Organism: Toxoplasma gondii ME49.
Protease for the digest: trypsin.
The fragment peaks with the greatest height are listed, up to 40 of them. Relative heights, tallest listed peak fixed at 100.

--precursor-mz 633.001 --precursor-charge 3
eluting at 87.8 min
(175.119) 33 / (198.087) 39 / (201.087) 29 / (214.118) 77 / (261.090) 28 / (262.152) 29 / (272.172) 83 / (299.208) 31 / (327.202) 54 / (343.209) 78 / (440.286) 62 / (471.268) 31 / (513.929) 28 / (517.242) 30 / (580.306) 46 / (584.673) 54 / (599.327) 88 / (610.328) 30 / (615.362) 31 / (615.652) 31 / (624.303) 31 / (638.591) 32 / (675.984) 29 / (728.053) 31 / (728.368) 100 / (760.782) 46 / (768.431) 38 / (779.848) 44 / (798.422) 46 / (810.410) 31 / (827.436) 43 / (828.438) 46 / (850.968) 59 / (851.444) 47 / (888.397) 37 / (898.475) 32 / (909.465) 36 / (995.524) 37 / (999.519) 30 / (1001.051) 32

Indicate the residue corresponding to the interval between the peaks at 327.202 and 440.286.
Gap 113.084: leucine or isoleucine (L/I), residue mass 113.084.

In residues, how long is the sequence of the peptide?
Its length is 18 residues.

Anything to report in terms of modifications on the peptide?
Negative.

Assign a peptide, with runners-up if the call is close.
AAALLVEAMEAVEQQAPR
Probability correct: 99%

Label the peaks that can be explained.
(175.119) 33 y1+ / (198.087) 39 none / (201.087) 29 internal EA / (214.118) 77 b3+ / (261.090) 28 internal ME / (262.152) 29 none / (272.172) 83 y2+ / (299.208) 31 a4+ / (327.202) 54 b4+ / (343.209) 78 y3+ / (440.286) 62 b5+ / (471.268) 31 y4+ / (513.929) 28 none / (517.242) 30 none / (580.306) 46 none / (584.673) 54 none / (599.327) 88 y5+ / (610.328) 30 none / (615.362) 31 none / (615.652) 31 none / (624.303) 31 none / (638.591) 32 none / (675.984) 29 none / (728.053) 31 none / (728.368) 100 y6+ / (760.782) 46 none / (768.431) 38 none / (779.848) 44 none / (798.422) 46 none / (810.410) 31 y7-NH3+ / (827.436) 43 y7+ / (828.438) 46 none / (850.968) 59 none / (851.444) 47 none / (888.397) 37 none / (898.475) 32 y8+ / (909.465) 36 none / (995.524) 37 none / (999.519) 30 b10+ / (1001.051) 32 none

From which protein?
DEAD/DEAH box helicase domain-containing protein (TGME49_203220, S8F605), residues 711 to 728.